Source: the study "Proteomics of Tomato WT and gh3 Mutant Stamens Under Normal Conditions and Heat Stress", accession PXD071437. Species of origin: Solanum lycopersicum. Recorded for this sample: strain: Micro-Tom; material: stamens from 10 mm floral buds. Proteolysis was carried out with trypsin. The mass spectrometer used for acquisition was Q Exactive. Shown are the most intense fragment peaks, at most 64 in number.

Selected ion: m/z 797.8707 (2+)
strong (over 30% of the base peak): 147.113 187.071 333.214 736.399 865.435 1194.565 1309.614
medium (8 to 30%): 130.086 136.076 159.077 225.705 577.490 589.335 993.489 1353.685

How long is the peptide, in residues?
Its length is 14 residues.

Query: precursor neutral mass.
Evaluating 2 × (m/z − 1.00728) gives 1593.727 Da.

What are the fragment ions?
y1 +K at 147.113, y3 +SV at 333.214, y5 +QQ at 589.335, y6 +F at 736.399, y7 +E at 865.435, y8 +Q at 993.489, y10 +SN at 1194.565, y11 +D at 1309.614, b2 +GE at 187.071, y1-NH3 at 130.086, a2 at 159.077

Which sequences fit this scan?
GEVDSNQEFQQSVK - secure, 99%

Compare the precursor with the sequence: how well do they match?
The calculated m/z equals 797.8708; accordingly, the error equals -0.1 ppm.

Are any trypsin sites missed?
The peptide contains none.